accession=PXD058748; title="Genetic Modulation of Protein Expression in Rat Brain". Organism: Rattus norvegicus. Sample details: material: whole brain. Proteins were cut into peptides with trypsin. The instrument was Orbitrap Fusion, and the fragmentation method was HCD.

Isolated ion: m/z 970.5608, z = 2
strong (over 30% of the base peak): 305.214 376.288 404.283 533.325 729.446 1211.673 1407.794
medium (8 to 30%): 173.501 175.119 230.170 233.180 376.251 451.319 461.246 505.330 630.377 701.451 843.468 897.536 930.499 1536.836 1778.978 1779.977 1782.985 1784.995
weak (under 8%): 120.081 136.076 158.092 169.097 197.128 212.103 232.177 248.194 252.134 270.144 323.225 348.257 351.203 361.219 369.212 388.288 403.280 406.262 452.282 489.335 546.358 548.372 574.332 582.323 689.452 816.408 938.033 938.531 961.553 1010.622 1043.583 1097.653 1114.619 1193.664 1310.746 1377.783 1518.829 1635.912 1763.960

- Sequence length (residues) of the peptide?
  It has 17 residues.

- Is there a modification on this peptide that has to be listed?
  Yes; a TMTpro tag on the N-terminus.

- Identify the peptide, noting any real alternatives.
  [+304.2071]-VEPVPAISPATLGAASR (99%)

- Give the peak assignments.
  [(158.092, "y(1)-NH3"), (169.097, "int PA"), (175.119, "y(1)"), (197.128, "int PV"), (252.134, "int PAT-H2O"), (270.144, "int PAT"), (305.214, "tag ion"), (369.212, "int PAIS"), (376.288, "a(1)"), (404.283, "b(1)"), (461.246, "y(5)"), (505.330, "a(2)"), (533.325, "b(2)"), (574.332, "y(6)"), (630.377, "b(3)"), (701.451, "a(4)"), (729.446, "b(4)"), (843.468, "y(9)"), (897.536, "b(6)"), (930.499, "y(10)"), (961.553, "prec-H2O(2+)"), (1010.622, "b(7)"), (1043.583, "y(11)"), (1097.653, "b(8)"), (1114.619, "y(12)"), (1193.664, "y(13)-H2O"), (1211.673, "y(13)"), (1310.746, "y(14)"), (1407.794, "y(15)"), (1518.829, "y(16)-H2O"), (1536.836, "y(16)")]

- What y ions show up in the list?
  y1, y5, y6, y9, y10, y11, y12, y13, y14, y15 and y16.

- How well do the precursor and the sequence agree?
  The error is +0.4 ppm, given a calculated m/z of 970.5604.

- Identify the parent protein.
  Forkhead box K2 (Foxk2, A0A8I6A5H3), residues 518 to 534.

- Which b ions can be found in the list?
  b1, b2, b3, b4, b6, b7 and b8.